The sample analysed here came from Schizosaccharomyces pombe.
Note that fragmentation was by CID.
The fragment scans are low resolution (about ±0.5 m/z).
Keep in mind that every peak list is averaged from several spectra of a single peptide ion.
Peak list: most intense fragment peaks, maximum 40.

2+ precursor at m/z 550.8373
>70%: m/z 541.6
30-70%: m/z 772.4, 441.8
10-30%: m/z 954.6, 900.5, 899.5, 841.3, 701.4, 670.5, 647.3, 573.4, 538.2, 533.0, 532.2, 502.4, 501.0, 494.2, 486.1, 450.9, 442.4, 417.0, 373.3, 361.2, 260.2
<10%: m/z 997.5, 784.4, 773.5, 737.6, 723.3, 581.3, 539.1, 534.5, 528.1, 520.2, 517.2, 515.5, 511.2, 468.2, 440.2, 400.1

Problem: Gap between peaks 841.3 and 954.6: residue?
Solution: For a gap of 113.3, the match is leucine or isoleucine (L/I), with residue mass 113.1.

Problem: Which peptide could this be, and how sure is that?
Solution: LSQAQSLILK - confident

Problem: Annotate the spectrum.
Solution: y2 = 260.2; y3 = 373.3; b4 = 400.1; y8-H2O²⁺ = 441.8; y8²⁺ = 450.9; y4-H2O = 468.2; y9²⁺ = 494.2; b5-NH3 = 511.2; b5 = 528.1; parent-H2O²⁺ = 541.6; y5 = 573.4; y6 = 701.4; y7 = 772.4; y7 M+1 = 773.5; b8 = 841.3; y8 = 900.5; b9 = 954.6